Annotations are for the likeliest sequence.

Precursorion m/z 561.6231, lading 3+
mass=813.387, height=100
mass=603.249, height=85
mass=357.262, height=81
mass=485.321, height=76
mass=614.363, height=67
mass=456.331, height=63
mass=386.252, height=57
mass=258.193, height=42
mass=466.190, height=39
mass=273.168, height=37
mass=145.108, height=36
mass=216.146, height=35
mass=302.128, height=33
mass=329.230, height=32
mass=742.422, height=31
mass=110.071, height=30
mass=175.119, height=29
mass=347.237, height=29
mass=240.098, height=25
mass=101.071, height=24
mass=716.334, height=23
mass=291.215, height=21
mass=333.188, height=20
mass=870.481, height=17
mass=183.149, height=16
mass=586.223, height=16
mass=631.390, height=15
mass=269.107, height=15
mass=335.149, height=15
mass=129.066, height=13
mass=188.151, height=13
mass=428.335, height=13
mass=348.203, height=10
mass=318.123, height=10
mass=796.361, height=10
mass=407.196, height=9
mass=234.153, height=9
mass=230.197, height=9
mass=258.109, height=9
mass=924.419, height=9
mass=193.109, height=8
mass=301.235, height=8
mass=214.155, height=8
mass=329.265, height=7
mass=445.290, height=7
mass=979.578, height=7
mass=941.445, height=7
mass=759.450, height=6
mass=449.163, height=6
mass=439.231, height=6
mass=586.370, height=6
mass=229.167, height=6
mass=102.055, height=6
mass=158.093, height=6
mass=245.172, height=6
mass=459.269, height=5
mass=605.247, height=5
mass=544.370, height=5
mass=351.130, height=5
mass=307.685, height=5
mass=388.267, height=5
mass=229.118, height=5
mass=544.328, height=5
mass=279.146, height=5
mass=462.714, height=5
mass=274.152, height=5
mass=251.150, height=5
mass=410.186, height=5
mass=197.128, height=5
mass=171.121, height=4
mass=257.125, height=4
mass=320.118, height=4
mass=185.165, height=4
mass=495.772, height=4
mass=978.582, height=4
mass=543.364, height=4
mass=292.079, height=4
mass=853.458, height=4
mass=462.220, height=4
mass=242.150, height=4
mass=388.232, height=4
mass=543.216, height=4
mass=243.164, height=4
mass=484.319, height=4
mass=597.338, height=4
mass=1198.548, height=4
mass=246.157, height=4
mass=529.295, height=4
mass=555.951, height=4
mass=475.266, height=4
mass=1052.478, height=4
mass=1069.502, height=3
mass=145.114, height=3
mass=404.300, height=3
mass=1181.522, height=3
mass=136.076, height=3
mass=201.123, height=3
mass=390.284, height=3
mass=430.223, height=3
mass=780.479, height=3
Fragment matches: {"y6": 813.39, "y4": 603.25, "b3": 485.32, "b4": 614.36, "b2": 386.25, "y3": 466.19, "b1": 273.17, "cleaved tag": 145.11, "y4²⁺": 302.13, "b5": 742.42, "imm(H)": 110.07, "y1": 175.12, "EQ-H2O internal": 240.10, "imm(Q)": 101.07, "y5": 716.33, "b6": 870.48, "y4-NH3": 586.22, "HM internal": 269.11, "y2": 335.15, "PIH internal": 348.20, "y2-NH3": 318.12, "y6-NH3": 796.36, "y6²⁺": 407.20, "EQ internal": 258.11, "y7-NH3": 924.42, "y7": 941.45, "y3-NH3": 449.16, "a4": 586.37, "imm(E)": 102.06, "y1-NH3": 158.09, "a1": 245.17, "VE internal": 229.12, "y7-NH3²⁺": 462.71, "IH internal": 251.15, "QQ internal": 257.13, "MC(cam) internal": 292.08, "b6-NH3": 853.46, "b4-NH3": 597.34, "y9": 1198.55, "p-NH3³⁺": 555.95, "y8-NH3": 1052.48, "y8": 1069.50, "y9-NH3": 1181.52, "VE-CO internal": 201.12}
What it could be: {"(itraq4)-QLVEQQPIHMC(cam)R": "firm"}
Modifications: an iTRAQ 4-plex tag on the N-terminus and carbamidomethylation on C11; Elemental formula: C68[13C]3H119N22[15N]O20S2; Precursor mass error: -2.3 ppm; Share of listed intensity explained: 60%; Bonds covered: 11 of 11; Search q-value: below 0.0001; Species: Mus musculus; Neutral mass: 1681.847 Da

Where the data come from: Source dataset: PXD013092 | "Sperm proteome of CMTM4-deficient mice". This sample is of Mus musculus origin. Sample conditions: material: sperm; itraq mix: Cmtm4 knockout and wild type. Enzymatic digestion was performed using trypsin. Instrument = Q Exactive.